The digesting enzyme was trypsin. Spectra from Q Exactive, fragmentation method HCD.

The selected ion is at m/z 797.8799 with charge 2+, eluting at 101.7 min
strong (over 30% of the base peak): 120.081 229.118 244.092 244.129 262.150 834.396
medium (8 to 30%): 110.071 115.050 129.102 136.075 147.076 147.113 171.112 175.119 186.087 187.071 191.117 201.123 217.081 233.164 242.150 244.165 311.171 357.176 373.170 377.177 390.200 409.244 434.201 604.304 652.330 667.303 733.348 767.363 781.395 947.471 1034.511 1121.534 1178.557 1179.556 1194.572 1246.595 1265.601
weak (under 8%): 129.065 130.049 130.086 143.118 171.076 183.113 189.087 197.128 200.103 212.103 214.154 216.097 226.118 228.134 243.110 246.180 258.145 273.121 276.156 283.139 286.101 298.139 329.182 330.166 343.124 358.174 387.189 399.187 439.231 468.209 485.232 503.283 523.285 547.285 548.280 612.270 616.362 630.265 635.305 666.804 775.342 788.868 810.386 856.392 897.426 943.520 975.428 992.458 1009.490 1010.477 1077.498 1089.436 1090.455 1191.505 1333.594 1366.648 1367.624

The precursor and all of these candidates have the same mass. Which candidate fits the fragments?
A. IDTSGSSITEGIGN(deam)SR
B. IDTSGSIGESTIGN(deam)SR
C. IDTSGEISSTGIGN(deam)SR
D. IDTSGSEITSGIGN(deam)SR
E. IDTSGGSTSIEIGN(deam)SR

A, IDTSGSSITEGIGN(deam)SR. b and y ions matched to peaks: 17 for A, 13 for B, 13 for C, 14 for D and 12 for E.

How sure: 99%
Interpreted peaks:
175.119: y1
201.123: a2
228.134: internal GIG
229.118: b2
262.150: y2
330.166: b3
357.176: internal EGIG
373.170: internal IGN(deam)S
377.177: y3
399.187: b4-H2O
434.201: y4
547.285: y5
604.304: y6
630.265: b7-H2O
733.348: y7
788.868: precursor-H2O++
834.396: y8
947.471: y9
1034.511: y10
1121.534: y11
1178.557: y12
1179.556: y12 isotope
1265.601: y13
1333.594: b14
1366.648: y14